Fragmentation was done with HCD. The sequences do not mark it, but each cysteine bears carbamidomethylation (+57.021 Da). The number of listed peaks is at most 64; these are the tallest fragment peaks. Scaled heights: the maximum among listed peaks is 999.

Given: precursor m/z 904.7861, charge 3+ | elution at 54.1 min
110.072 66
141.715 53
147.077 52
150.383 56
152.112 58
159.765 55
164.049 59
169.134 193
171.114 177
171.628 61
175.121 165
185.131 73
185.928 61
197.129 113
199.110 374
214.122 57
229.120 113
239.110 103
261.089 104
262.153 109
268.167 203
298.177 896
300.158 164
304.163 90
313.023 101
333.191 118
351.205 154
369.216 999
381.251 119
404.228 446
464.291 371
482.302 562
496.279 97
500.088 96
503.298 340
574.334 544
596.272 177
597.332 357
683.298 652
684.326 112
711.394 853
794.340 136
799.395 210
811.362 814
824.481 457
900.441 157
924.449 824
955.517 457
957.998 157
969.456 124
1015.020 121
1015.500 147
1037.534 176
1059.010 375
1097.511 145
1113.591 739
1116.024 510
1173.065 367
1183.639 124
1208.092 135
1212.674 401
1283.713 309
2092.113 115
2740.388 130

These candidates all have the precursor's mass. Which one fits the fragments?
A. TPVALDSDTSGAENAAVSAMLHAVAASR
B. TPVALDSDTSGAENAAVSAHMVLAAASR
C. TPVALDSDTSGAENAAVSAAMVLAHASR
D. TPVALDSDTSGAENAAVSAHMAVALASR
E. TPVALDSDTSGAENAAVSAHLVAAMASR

A
How many b and y ions does each candidate match? 21 for A, 17 for B, 16 for C, 16 for D and 16 for E.

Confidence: high
Explained peaks: b4 (369.22), b3 (298.18), y7 (711.39), y11 (1113.59), b5 (482.30), y6 (574.33), y23^2+ (1116.02), y9 (955.52), y8 (824.48), y4 (404.23), y12 (1212.67), b2 (199.11), b5-H2O (464.29), b6 (597.33), y5 (503.30), y13 (1283.71), b8 (799.40), internal PVA (268.17), internal PV-CO (169.13), a2 (171.11), y1 (175.12), internal ALD (300.16), b9 (900.44), b4-H2O (351.21), b12-H2O (1097.51), y25^2+ (1208.09), b10-H2O (969.46), internal PVAL (381.25), y3 (333.19), internal PV (197.13), internal LD (229.12), y2 (262.15), internal PVALD (496.28), internal AL (185.13), Imm-H (110.07)